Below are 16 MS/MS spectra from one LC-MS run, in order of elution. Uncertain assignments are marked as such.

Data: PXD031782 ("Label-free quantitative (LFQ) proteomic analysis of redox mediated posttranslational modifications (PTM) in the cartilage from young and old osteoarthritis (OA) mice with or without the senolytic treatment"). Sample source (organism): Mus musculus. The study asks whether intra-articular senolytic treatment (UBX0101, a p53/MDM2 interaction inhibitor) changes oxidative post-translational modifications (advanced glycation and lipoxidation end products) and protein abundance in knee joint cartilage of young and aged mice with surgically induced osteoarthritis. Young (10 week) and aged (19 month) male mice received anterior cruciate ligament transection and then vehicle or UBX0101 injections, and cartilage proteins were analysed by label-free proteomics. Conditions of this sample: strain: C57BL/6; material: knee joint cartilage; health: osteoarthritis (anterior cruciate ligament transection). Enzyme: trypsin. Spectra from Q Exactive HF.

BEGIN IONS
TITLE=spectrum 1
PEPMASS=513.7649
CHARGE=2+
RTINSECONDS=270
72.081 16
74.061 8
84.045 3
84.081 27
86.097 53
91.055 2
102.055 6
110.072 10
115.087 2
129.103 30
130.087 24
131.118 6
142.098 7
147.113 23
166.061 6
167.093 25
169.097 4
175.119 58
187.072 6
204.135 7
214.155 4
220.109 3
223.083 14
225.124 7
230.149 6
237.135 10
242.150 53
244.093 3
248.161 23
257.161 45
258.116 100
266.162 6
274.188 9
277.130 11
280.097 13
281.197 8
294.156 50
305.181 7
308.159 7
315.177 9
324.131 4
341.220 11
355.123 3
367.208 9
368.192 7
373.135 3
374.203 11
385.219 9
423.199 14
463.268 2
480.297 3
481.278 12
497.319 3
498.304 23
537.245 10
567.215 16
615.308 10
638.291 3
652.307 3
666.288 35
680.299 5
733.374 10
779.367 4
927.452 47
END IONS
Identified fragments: 147.113 (y1), 248.161 (y2), 733.374 (y6), 927.452 (y7), 294.156 (b2), 423.199 (b3), 537.245 (b4), 666.288 (b5), 779.367 (b6), 129.103 (y1-18), 130.087 (y1-17), 230.149 (y2-18), 237.135 (y4-17^2+), 266.162 (a2), 638.291 (a5), 355.123 (int. ENE-18), 373.135 (int. ENE), 567.215 (int. H(+57.02)ENE), 72.081 (immonium V), 74.061 (immonium T), 84.045 (immonium E-18), 84.081 (immonium K-17), 86.097 (immonium L/I), 102.055 (immonium E), 110.072 (immonium H)
Possible peptides:
* VH(+57.02)ENEITK, fair
Neutral mass: 1025.515 Da

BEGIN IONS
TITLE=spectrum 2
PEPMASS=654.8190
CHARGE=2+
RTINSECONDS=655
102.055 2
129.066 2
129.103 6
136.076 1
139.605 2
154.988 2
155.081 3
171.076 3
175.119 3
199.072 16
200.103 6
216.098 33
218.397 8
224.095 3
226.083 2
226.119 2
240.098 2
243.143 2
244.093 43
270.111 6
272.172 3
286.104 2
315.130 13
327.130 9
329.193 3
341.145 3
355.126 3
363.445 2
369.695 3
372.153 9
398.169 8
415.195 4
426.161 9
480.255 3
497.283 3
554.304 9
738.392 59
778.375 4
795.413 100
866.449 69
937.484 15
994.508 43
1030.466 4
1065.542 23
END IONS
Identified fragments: 175.119 (y1), 272.172 (y2), 329.193 (y3), 497.283 (y5), 554.304 (y6), 738.392 (y8), 369.695 (y8^2+), 795.413 (y9), 866.449 (y10), 937.484 (y11), 994.508 (y12), 1065.542 (y13), 244.093 (b2), 315.130 (b3), 372.153 (b4), 480.255 (y5-17), 226.083 (b2-18), 216.098 (a2), 129.066 (int. AG), 155.081 (int. GP), 200.103 (int. AGA), 226.119 (int. AGP), 102.055 (immonium E)
Possible peptides:
* (+57.02)-GEAGAAGPSGPAGPR, tentative
* GE(+57.02)AGAAGPSGPAGPR, speculative
Neutral mass: 1307.623 Da

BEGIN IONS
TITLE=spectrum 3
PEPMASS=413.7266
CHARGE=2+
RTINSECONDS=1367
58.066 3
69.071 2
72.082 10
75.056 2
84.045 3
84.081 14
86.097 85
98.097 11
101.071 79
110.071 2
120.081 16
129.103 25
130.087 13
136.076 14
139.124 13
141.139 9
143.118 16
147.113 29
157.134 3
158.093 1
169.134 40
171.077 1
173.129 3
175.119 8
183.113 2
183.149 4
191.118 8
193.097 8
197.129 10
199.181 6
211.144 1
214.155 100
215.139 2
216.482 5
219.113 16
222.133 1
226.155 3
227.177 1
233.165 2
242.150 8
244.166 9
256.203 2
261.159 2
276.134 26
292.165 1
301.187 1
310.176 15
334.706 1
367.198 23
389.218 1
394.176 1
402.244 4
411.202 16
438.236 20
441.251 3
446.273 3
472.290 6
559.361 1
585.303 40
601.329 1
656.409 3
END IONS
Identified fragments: 147.113 (y1), 310.176 (y2), 367.198 (y3), 438.236 (y4), 585.303 (y5), 242.150 (b2), 389.218 (b3), 129.103 (y1-18), 130.087 (y1-17), 292.165 (y2-18), 101.071 (a1), 214.155 (a2), 191.118 (int. FA-28), 219.113 (int. FA), 233.165 (int. IF-28), 261.159 (int. IF), 276.134 (int. FAG), 84.081 (immonium K-17), 86.097 (immonium L/I), 120.081 (immonium F), 136.076 (immonium Y)
Possible peptides:
* (+57.02)-AIFAGYK, fair
Neutral mass: 825.439 Da

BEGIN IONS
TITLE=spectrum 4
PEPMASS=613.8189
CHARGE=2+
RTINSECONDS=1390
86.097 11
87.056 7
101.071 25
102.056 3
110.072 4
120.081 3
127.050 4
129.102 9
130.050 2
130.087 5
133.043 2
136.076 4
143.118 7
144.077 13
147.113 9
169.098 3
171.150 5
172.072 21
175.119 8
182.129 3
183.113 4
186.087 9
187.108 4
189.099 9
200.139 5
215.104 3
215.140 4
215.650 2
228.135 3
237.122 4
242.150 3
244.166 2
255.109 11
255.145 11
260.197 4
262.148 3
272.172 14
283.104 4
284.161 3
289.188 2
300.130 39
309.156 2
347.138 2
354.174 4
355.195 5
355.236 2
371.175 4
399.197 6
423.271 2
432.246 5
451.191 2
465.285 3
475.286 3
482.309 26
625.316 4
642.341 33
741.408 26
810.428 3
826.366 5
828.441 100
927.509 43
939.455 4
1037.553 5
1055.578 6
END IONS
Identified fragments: 175.119 (y1), 272.172 (y2), 482.309 (y4), 642.341 (y5), 741.408 (y6), 828.441 (y7), 927.509 (y8), 172.072 (b2), 300.130 (b3), 399.197 (b4), 255.145 (y2-17), 465.285 (y4-17), 625.316 (y5-17), 810.428 (y7-18), 1037.553 (y9-18), 283.104 (b3-17), 87.056 (a1), 144.077 (a2), 169.098 (int. VS-18), 186.087 (int. GQ), 187.108 (int. VS), 200.139 (int. QV-28), 228.135 (int. QV), 347.138 (int. SVC(+57.02)), 371.175 (int. C(+57.02)PL), 86.097 (immonium L/I), 101.071 (immonium Q), 133.043 (immonium C(cam))
Possible peptides:
* (+57.02)-GGQVSVC(+57.02)PLPR, fair
Neutral mass: 1225.623 Da

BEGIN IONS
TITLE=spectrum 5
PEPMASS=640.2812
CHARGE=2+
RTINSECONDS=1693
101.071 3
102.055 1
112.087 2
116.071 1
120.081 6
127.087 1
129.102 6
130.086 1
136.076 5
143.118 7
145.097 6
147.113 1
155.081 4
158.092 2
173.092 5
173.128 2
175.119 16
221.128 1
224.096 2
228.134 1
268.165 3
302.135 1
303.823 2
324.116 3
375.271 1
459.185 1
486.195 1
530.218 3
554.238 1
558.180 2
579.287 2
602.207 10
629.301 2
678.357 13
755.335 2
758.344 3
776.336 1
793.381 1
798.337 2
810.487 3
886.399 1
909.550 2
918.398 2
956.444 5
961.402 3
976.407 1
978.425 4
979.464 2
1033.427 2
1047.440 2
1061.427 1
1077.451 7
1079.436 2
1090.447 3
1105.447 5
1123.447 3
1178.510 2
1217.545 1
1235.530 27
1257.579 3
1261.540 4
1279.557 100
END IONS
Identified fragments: 175.119 (y1), 579.287 (y5), 678.357 (y6), 793.381 (y7), 956.444 (y8), 554.238 (y9^2+), 1178.510 (y10), 173.092 (b2), 324.116 (b3), 602.207 (b5), 976.407 (b9), 1105.447 (b10), 158.092 (y1-17), 1090.447 (y9-17), 155.081 (b2-18), 145.097 (a2), 1077.451 (a10), 1279.557 (p), 102.055 (immonium E), 112.087 (immonium R-17), 120.081 (immonium F), 136.076 (immonium Y)
Possible peptides:
* TAEYDVAFGER and a sodium ion in place of a proton (+21.982 Da), position not fixed by the fragments, good
Taxon: Mus musculus
Neutral mass: 1278.548 Da

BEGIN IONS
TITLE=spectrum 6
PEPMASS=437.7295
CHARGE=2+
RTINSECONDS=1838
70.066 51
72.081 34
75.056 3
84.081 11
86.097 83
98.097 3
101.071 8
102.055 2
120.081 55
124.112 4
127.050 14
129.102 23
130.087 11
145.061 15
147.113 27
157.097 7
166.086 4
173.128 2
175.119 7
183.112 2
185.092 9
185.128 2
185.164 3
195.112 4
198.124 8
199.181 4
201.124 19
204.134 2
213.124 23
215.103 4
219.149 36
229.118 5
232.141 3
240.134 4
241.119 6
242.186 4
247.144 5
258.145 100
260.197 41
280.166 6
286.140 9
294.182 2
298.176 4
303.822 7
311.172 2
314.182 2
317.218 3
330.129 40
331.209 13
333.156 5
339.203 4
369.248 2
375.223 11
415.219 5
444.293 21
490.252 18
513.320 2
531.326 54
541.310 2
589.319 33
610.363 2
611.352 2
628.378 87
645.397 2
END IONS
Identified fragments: 147.113 (y1), 260.197 (y2), 375.223 (y3), 490.252 (y4), 589.319 (y5), 286.140 (b2), 129.102 (y1-18), 130.087 (y1-17), 242.186 (y2-18), 145.061 (a1), 258.145 (a2), 330.129 (int. VDD), 72.081 (immonium V), 84.081 (immonium K-17), 86.097 (immonium L/I)
Possible peptides:
* (+57.02)-DLVDDLK, fair
Neutral mass: 873.444 Da

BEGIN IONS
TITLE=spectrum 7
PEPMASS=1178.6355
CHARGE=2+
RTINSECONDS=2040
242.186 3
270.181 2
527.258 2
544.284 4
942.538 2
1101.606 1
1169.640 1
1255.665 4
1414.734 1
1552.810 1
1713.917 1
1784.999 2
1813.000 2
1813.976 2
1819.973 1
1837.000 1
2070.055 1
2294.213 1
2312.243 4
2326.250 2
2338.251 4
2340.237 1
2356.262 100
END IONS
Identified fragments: 544.284 (y5), 942.538 (y9), 1255.665 (y12), 1837.000 (y18), 270.181 (b2), 1101.606 (b10), 1414.734 (b13), 1713.917 (b16), 1813.000 (b17), 527.258 (y5-17), 1552.810 (y15-17), 1819.973 (y18-17), 2070.055 (y20-17), 242.186 (a2), 1784.999 (a17), 1169.640 (p-18^2+), 2356.262 (p)
Possible peptides:
* (+57.02)-IVYSPVAGTRPSESIVVPGNTR, speculative
Neutral mass: 2355.256 Da

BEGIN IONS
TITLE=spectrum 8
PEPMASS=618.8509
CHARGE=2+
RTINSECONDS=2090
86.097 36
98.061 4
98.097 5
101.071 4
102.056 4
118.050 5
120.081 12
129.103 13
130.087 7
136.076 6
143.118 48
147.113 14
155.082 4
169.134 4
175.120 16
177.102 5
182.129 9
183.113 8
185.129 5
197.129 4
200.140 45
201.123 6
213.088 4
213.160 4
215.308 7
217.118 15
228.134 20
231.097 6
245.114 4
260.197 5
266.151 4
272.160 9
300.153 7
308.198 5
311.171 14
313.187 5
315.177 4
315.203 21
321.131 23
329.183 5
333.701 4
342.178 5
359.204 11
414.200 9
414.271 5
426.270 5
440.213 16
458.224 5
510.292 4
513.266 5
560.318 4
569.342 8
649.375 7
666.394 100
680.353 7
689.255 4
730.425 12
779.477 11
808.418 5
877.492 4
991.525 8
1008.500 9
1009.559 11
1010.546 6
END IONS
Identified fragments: 175.120 (y1), 359.204 (y3), 569.342 (y5), 666.394 (y6), 333.701 (y6^2+), 779.477 (y7), 1009.559 (y9), 228.134 (b2), 329.183 (b3), 458.224 (b4), 342.178 (y3-17), 311.171 (b3-18), 440.213 (b4-18), 200.140 (a2), 213.088 (int. TE-18), 231.097 (int. TE), 308.198 (int. IPP), 86.097 (immonium L/I), 102.056 (immonium E)
Possible peptides:
* (+57.02)-GLTEIPPIPSR, fair
Neutral mass: 1235.687 Da

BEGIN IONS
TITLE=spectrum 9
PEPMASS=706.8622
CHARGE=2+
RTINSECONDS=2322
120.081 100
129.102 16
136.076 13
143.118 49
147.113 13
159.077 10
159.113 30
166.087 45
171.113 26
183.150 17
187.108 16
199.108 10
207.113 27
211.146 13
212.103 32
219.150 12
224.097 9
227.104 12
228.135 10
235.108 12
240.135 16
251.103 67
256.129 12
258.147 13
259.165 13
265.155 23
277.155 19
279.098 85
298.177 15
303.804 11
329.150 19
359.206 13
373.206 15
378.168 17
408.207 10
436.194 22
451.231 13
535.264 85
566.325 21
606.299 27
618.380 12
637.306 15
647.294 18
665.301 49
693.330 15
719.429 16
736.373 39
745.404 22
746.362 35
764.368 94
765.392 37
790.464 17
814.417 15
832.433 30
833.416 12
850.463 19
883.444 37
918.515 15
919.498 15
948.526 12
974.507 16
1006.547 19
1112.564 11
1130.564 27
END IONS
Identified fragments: 166.087 (y1), 265.155 (y2), 159.077 (b2), 665.301 (b7), 764.368 (b8), 974.507 (b10), 535.264 (y10-17^2+), 212.103 (b3-18), 647.294 (b7-18), 746.362 (b8-18), 1130.564 (b12-18), 637.306 (a7), 736.373 (a8), 256.129 (int. SAP), 298.177 (int. PLS), 436.194 (int. PNSH), 120.081 (immonium F)
Possible peptides:
* ASAPNSHVPLSSVF, good
Monoisotopic mass: 1411.7096 Da
Bonds covered: 6 of 13
Taxon: Mus musculus
Neutral mass: 1411.710 Da

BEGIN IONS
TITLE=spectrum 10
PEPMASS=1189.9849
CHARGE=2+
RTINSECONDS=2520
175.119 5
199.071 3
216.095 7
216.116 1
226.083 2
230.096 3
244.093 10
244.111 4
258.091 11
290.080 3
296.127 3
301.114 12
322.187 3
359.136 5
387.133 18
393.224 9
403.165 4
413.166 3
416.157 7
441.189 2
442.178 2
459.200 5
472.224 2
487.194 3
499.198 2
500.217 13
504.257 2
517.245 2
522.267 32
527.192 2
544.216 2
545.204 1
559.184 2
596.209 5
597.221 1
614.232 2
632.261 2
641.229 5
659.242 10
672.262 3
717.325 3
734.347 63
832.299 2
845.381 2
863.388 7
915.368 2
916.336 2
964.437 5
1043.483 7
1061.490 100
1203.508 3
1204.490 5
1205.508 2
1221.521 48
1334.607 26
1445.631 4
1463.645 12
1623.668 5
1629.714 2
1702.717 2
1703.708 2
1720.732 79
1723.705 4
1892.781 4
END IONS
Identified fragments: 175.119 (y1), 322.187 (y2), 393.224 (y3), 522.267 (y4), 734.347 (y6), 863.388 (y7), 964.437 (y8), 1061.490 (y9), 1221.521 (y10), 1334.607 (y11), 1463.645 (y12), 1623.668 (y13), 1720.732 (y14), 1892.781 (y16), 244.093 (b2), 301.114 (b3), 487.194 (b4), 544.216 (b5), 659.242 (b6), 504.257 (y4-18), 717.325 (y6-17), 845.381 (y7-18), 1043.483 (y9-18), 1203.508 (y10-18), 1204.490 (y10-17), 1445.631 (y12-18), 1702.717 (y14-18), 1703.708 (y14-17), 226.083 (b2-18), 641.229 (b6-18), 216.095 (a2), 459.200 (a4), 230.096 (int. PC(+57.02)-28), 258.091 (int. PC(+57.02)), 290.080 (int. C(+57.02)E), 359.136 (int. WGD), 387.133 (int. PC(+57.02)E), 403.165 (int. C(+57.02)EL), 413.166 (int. PDEA), 416.157 (int. GWGD), 472.224 (int. LC(+57.02)PT), 500.217 (int. PC(+57.02)EL)
Possible peptides:
* (+57.02)-GEGWGDPC(+57.02)ELC(+57.02)PTEPDEAFR, fair
Neutral mass: 2377.955 Da

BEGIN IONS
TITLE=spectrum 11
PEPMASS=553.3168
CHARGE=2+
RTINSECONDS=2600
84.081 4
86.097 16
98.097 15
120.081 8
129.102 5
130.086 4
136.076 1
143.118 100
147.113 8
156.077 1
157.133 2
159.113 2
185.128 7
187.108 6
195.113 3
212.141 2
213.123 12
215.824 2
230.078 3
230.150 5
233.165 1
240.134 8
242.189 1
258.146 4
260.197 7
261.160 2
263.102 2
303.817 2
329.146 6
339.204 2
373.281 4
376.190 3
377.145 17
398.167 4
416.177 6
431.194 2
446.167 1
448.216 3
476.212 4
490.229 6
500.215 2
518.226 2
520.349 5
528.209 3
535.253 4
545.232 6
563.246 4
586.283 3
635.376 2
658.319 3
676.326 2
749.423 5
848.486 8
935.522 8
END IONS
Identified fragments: 147.113 (y1), 260.197 (y2), 373.281 (y3), 520.349 (y4), 635.376 (y5), 749.423 (y6), 848.486 (y7), 935.522 (y8), 258.146 (b2), 586.283 (b5), 129.102 (y1-18), 130.086 (y1-17), 242.189 (y2-18), 240.134 (b2-18), 339.204 (b3-18), 143.118 (a1), 230.150 (a2), 159.113 (int. SV-28), 187.108 (int. SV), 230.078 (int. ND), 233.165 (int. FI-28), 261.160 (int. FI), 263.102 (int. DF), 329.146 (int. VND), 376.190 (int. DFI), 377.145 (int. NDF), 416.177 (int. SVND), 476.212 (int. VNDF), 490.229 (int. NDFI), 84.081 (immonium K-17), 86.097 (immonium L/I), 120.081 (immonium F)
Possible peptides:
* (+57.02)-ISVNDFIIK, good
Monoisotopic mass: 1104.6179 Da
Bonds covered: 8 of 8
Taxon: Mus musculus
Neutral mass: 1104.619 Da

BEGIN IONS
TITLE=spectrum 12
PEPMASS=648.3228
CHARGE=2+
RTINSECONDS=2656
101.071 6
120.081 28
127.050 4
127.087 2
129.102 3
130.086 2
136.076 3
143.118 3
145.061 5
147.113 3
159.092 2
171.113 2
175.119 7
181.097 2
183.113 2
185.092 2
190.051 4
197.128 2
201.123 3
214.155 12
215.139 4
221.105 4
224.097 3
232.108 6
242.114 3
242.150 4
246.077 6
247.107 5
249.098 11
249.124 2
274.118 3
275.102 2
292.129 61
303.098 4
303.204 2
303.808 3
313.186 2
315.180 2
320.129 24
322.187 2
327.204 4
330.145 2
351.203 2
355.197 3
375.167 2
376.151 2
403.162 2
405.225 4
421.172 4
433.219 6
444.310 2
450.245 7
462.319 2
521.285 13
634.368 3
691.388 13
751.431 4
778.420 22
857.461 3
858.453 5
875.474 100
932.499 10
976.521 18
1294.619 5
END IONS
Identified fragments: 175.119 (y1), 322.187 (y2), 450.245 (y4), 521.285 (y5), 634.368 (y6), 691.388 (y7), 778.420 (y8), 875.474 (y9), 976.521 (y10), 421.172 (b3), 433.219 (y4-17), 857.461 (y9-18), 858.453 (y9-17), 403.162 (b3-18), 145.061 (a1), 292.129 (a2), 143.118 (int. GI-28), 171.113 (int. GI), 185.092 (int. PS), 242.114 (int. PSG), 242.150 (int. GIA), 249.124 (int. FT), 313.186 (int. IAGA), 355.197 (int. PSGI), 120.081 (immonium F)
Possible peptides:
* (+57.02)-DFTPSGIAGAFR, fair
Neutral mass: 1294.631 Da

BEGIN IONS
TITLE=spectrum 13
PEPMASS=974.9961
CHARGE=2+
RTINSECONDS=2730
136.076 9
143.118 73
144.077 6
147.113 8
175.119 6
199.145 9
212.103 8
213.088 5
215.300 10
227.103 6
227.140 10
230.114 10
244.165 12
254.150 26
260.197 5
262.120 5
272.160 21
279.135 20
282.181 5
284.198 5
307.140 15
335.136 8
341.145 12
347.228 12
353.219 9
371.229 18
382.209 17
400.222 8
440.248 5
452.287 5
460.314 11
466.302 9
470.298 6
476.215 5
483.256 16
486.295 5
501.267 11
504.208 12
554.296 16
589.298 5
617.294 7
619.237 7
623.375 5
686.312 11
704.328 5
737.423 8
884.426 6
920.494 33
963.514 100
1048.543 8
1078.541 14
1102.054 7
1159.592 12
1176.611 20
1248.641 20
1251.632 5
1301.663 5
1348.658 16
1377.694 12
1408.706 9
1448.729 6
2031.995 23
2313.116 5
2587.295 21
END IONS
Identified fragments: 147.113 (y1), 260.197 (y2), 347.228 (y3), 460.314 (y4), 623.375 (y5), 737.423 (y6), 963.514 (y8), 1078.541 (y9), 1248.641 (y11), 1377.694 (y12), 1448.729 (y13), 272.160 (b2), 400.222 (b3), 501.267 (b4), 254.150 (b2-18), 382.209 (b3-18), 483.256 (b4-18), 554.296 (b5-18), 143.118 (a1), 244.165 (a2), 212.103 (int. TQ-18), 213.088 (int. DP), 227.103 (int. PE), 230.114 (int. TQ), 341.145 (int. PEN), 504.208 (int. PENY), 617.294 (int. PENYL), 704.328 (int. PENYLS), 136.076 (immonium Y)
Possible peptides:
* (+57.02)-ITQTAEGLDPENYLSIK, fair
Neutral mass: 1947.978 Da

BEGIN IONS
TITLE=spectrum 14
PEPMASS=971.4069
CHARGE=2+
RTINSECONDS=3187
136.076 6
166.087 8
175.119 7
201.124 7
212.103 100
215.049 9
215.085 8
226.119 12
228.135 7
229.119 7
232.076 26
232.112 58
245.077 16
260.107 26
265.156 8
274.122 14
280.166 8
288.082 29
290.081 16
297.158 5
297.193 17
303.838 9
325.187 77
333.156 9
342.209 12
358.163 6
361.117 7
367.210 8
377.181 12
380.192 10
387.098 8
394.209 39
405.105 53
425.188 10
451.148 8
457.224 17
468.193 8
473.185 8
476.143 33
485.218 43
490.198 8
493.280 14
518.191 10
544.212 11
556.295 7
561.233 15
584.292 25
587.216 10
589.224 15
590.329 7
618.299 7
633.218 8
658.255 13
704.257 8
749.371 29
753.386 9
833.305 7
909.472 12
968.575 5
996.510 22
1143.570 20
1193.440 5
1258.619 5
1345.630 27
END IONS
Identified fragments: 166.087 (y1), 265.156 (y2), 425.188 (y3), 749.371 (y6), 232.076 (b2), 361.117 (b3), 476.143 (b4), 589.224 (b5), 704.257 (b6), 833.305 (b7), 1193.440 (b10), 561.233 (a5)
Possible peptides:
* AC(+57.02)EDIDEC(+57.02)SLPNIC(+57.02)VF, good
Monoisotopic mass: 1940.7954 Da
Bonds covered: 10 of 15
Taxon: Mus musculus
Neutral mass: 1940.799 Da

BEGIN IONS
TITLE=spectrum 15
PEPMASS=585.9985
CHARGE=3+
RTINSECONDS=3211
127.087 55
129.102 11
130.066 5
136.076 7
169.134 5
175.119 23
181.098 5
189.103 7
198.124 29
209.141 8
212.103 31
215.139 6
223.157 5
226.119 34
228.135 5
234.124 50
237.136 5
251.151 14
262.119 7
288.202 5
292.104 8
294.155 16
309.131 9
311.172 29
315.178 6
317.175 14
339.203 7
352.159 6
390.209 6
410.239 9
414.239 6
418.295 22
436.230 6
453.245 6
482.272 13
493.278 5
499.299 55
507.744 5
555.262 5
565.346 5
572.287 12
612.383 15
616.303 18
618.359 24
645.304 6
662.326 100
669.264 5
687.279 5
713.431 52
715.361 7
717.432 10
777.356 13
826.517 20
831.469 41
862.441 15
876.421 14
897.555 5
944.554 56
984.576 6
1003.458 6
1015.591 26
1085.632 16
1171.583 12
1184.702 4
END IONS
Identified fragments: 175.119 (y1), 288.202 (y2), 499.299 (y4), 612.383 (y5), 713.431 (y6), 826.517 (y7), 897.555 (y8), 984.576 (y9), 1085.632 (y10), 1184.702 (y11), 262.119 (b2), 572.287 (b5), 482.272 (y4-17), 555.262 (b5-17), 234.124 (a2), 311.172 (int. PNV), 410.239 (int. PNVV)
Possible peptides:
* (+57.02)-GFPNVVTSAITLPNIR, fair
Neutral mass: 1754.974 Da

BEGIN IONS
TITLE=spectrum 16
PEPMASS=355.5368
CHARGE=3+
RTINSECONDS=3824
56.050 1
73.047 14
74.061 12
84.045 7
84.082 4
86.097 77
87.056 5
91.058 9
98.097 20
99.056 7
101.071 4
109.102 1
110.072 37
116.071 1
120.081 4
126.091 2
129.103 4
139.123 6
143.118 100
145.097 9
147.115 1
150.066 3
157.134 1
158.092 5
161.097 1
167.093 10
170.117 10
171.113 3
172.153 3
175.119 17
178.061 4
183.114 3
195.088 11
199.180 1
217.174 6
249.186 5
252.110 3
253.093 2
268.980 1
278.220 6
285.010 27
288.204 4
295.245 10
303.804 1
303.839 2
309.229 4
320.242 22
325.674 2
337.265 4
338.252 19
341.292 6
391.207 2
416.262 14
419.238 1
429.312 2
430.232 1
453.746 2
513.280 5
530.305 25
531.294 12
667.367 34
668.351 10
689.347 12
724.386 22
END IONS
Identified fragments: 175.119 (y1), 288.204 (y2), 416.262 (y3), 530.305 (y4), 667.367 (y5), 724.386 (y6), 419.238 (y7^2+), 171.113 (b1), 158.092 (y1-17), 513.280 (y4-17), 325.674 (y5-17^2+), 143.118 (a1), 167.093 (int. GH-28), 195.088 (int. GH), 252.110 (int. HN), 84.045 (immonium Q-17), 86.097 (immonium L/I), 87.056 (immonium N), 101.071 (immonium Q), 110.072 (immonium H)
Possible peptides:
* (+57.02)-LGLGHNQIR, fair
Neutral mass: 1063.589 Da